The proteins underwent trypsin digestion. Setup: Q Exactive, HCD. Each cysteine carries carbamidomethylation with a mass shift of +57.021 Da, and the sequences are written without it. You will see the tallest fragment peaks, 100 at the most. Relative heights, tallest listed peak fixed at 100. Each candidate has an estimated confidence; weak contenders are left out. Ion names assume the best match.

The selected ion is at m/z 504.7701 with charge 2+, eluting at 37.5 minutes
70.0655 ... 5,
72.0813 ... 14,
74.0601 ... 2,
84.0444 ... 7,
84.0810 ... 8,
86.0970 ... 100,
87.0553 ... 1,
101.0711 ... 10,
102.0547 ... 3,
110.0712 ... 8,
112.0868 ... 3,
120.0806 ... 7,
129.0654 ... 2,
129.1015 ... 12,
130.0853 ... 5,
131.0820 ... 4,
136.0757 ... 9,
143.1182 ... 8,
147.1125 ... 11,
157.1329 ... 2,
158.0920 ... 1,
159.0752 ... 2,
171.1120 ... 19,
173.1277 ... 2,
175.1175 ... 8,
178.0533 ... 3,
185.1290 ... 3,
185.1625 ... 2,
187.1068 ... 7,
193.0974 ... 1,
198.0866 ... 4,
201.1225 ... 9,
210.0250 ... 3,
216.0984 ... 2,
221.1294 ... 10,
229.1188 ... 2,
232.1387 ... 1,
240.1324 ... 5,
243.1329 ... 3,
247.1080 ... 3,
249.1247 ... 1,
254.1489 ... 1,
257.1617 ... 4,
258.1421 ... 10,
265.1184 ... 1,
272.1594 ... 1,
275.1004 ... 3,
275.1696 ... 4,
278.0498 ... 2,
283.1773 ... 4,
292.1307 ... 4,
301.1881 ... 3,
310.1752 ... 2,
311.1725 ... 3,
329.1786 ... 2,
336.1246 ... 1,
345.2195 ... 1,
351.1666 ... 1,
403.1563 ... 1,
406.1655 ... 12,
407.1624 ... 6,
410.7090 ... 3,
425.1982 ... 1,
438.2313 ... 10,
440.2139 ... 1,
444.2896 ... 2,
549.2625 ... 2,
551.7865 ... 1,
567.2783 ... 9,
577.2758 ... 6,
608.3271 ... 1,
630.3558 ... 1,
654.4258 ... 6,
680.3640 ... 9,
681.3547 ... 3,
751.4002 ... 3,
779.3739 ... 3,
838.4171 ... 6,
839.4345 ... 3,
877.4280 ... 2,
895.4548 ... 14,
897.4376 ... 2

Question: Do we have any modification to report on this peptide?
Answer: No modifications to list.

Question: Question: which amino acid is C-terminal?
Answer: Residue: lysine (K).

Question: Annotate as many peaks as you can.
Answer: immonium E-18 = 84.0444, immonium K-17 = 84.0810, immonium L/I = 86.0970, immonium Q = 101.0711, immonium E = 102.0547, y1-18 = 129.1015, y1-17 = 130.0853, internal-SA-28 = 131.0820, immonium Y = 136.0757, a2 = 143.1182, y1 = 147.1125, internal-AI-28 = 157.1329, internal-SA = 159.0752, b2 = 171.1120, internal-AI = 185.1290, internal-GSA-18 = 198.0866, internal-GSA = 216.0984, b3-18 = 240.1324, internal-IE = 243.1329, internal-SAI-18 = 254.1489, y2-18 = 257.1617, b3 = 258.1421, internal-SAI = 272.1594, y2 = 275.1696, a4 = 301.1881, b4-18 = 311.1725, b4 = 329.1786, y7-18^2 = 410.7090, y3 = 438.2313, y4-18 = 549.2625, y4 = 567.2783, y5 = 680.3640, y6 = 751.4002, y7 = 838.4171, y8-18 = 877.4280, y8 = 895.4548

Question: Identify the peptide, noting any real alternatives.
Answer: {"IGSAIEYQK": "very high, 99%"}

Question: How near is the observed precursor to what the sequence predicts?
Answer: Calc. m/z 504.7717, error -3.1 ppm.

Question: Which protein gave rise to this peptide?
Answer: Myosin-5 (MYO5, Q04439), residues 917 to 925.

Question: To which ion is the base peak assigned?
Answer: That's immonium L/I at m/z 86.0970, in other words the immonium ion of leucine or isoleucine.